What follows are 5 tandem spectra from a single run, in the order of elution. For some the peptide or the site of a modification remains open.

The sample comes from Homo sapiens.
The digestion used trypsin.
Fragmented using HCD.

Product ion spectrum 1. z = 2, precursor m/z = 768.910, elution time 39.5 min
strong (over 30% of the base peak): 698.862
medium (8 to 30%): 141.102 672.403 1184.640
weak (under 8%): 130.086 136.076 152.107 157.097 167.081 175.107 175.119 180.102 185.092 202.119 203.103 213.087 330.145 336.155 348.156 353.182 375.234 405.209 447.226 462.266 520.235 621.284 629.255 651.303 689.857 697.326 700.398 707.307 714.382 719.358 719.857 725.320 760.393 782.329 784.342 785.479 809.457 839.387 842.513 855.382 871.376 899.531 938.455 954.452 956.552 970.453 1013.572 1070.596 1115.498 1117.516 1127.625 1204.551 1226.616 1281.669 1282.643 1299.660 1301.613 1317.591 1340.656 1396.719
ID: [Acetyl]-VPNGGGGGGGLPISTVR 99%
Calculated monoisotopic mass: 1535.8056 Da
Taxon: Homo sapiens
Fragment assignments: y1 (175.12) | y3 (375.23) | y4 (462.27) | y6 (672.40) | y8 (842.51) | y9 (899.53) | y10 (956.55) | y11 (1013.57) | y12 (1070.60) | y13 (1127.63) | y14 (1184.64) | b3 (353.18) | y16-NH3++ (689.86) | b3-NH3 (336.16) | precursor-NH3++ (760.39)

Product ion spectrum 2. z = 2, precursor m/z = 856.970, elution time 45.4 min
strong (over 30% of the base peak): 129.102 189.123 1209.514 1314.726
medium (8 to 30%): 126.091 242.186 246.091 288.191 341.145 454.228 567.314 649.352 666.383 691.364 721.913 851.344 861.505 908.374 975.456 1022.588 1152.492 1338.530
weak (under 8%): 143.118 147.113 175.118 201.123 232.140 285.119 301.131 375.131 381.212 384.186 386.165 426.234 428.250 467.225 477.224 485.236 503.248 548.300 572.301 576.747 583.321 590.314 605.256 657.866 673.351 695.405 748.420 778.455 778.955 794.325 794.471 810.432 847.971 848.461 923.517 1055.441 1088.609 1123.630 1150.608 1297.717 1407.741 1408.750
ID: [Acetyl]-DLKPENILVTSGGTVK 90%
Calculated monoisotopic mass: 1711.9356 Da
Taxon: Homo sapiens
Fragment assignments: y1 (147.11) | y6 (548.30) | y7 (649.35) | y8 (748.42) | y9 (861.51) | y13 (1314.73) | y13++ (657.87) | y14++ (721.91) | y15++ (778.46) | b10++ (583.32) | y1-H2O (129.10) | b3-H2O (381.21) | precursor-H2O++ (847.97) | precursor-NH3++ (848.46) | internal-PEN (341.15) | internal-PENI (454.23) | internal-PENIL (567.31) | internal-PENILV (666.38) | y15++ 13C (778.96)

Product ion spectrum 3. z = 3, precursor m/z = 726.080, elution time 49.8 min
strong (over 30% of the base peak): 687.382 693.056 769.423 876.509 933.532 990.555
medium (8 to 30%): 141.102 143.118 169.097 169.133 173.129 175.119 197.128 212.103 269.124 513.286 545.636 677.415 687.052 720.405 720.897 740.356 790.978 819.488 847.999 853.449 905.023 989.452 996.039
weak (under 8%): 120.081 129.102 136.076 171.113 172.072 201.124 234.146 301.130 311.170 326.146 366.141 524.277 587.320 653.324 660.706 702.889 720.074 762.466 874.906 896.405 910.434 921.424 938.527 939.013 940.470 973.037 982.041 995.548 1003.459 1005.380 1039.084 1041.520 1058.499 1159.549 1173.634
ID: VPNGGGGGGGLPISTVREVALLR 99%
Calculated monoisotopic mass: 2175.2124 Da
Taxon: Homo sapiens
Fragment assignments: y1 (175.12) | y12++ (677.42) | y14++ (762.47) | y15++ (790.98) | y16++ (819.49) | y17++ (848.00) | y18++ (876.51) | y19++ (905.02) | y20++ (933.53) | y21++ (990.56) | y21+++ (660.71) | y22++ (1039.08) | y22+++ (693.06) | b2 (197.13) | b3 (311.17) | y21-NH3++ (982.04) | a2 (169.13) | precursor-H2O+++ (720.07) | precursor-NH3+++ (720.41) | internal-GL-CO (143.12) | internal-GL (171.11) | internal-NG (172.07) | internal-IS-CO (173.13) | internal-IS (201.12) | internal-PN (212.10) | internal-PNG (269.12) | internal-PNGG (326.15)

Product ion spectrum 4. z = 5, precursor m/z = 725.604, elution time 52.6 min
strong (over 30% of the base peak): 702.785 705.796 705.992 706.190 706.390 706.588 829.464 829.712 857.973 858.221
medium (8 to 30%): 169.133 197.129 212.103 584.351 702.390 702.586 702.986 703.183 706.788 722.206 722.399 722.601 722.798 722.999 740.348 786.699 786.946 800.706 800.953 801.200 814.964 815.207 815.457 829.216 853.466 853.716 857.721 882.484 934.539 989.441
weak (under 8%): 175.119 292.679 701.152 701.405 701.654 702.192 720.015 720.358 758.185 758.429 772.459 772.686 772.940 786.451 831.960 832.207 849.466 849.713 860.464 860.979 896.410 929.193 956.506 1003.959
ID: VPNGGGGGGGLPISTVREVALLRRLEAFEHPNVVR 60%; alternatively something unlisted 40%
Fragment assignments: y1 (175.12) | y5 (584.35) | y5++ (292.68) | y24+++ (934.54) | b2 (197.13) | a2 (169.13) | precursor-NH3^5 (722.21)

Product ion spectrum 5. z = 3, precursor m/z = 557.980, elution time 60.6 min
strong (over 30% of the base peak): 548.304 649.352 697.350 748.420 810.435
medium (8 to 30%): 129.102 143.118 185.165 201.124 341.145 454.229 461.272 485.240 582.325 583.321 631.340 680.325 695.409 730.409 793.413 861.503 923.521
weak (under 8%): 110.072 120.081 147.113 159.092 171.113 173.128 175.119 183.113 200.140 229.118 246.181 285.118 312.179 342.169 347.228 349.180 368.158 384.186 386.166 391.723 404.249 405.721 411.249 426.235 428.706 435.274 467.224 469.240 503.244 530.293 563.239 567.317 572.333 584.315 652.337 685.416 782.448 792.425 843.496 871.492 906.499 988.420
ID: DLKPENILVTSGGTVK picked at isotope +1 90%
Calculated monoisotopic mass: 1669.9251 Da
Taxon: Homo sapiens
Fragment assignments: y1 (147.11) | y2 (246.18) | y3 (347.23) | y4 (404.25) | y5 (461.27) | y6 (548.30) | y7 (649.35) | y8 (748.42) | y9 (861.50) | b2 (229.12) | b6 (697.35) | b6++ (349.18) | b7 (810.44) | b7++ (405.72) | b8 (923.52) | y1-H2O (129.10) | y6-H2O (530.29) | y7-H2O (631.34) | y8-H2O (730.41) | y9-H2O (843.50) | b6-NH3 (680.33) | b7-H2O (792.43) | b7-NH3 (793.41) | b8-NH3 (906.50) | a2 (201.12) | internal-PEN (341.15) | internal-PENI (454.23) | internal-KPEN (469.24) | internal-PENIL (567.32)